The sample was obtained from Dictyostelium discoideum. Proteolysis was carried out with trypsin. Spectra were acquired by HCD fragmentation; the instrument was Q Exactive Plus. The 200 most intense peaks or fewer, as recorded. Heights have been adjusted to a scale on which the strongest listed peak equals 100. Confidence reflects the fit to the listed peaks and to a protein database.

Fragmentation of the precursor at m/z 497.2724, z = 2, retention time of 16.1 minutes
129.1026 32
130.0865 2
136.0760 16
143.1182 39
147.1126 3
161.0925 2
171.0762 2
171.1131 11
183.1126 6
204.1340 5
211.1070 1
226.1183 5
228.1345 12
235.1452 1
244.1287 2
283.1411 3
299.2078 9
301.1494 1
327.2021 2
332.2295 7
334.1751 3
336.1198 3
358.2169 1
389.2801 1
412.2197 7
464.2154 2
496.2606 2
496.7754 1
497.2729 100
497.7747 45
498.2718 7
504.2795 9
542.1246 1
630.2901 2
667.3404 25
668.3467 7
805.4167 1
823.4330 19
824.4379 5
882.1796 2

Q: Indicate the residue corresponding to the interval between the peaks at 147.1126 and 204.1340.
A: For a gap of 57.0214, the match is glycine (G), with residue mass 57.0215.

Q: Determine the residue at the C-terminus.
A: Lysine [K].

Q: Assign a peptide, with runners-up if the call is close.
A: GIGVYGDKGK 99%

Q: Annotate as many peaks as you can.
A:
129.1026	y1-H2O
130.0865	y1-NH3
136.0760	immonium Y
143.1182	a2
147.1126	y1
171.1131	b2
204.1340	y2
228.1345	b3
244.1287	y5-NH3²⁺
299.2078	a4
301.1494	internal GDK
327.2021	b4
332.2295	y3
334.1751	y6²⁺
336.1198	internal YGD
412.2197	y8²⁺
464.2154	internal YGDK
497.2729	prec²⁺
497.7747	prec²⁺ 13C
498.2718	prec²⁺ 13C2
504.2795	y5
667.3404	y6
668.3467	y6 13C
805.4167	y8-H2O
823.4330	y8
824.4379	y8 13C

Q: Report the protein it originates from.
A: RCR-type E3 ubiquitin transferase (DDB_G0284853, Q54P29), residues 1596 to 1605.

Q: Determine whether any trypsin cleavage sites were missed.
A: The enzyme failed to cut after K8, giving a count of 1.

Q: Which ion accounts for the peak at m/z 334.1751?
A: What appears at m/z 334.1751 is y6²⁺, namely the last 6 residues (YGDKGK), charge 2+.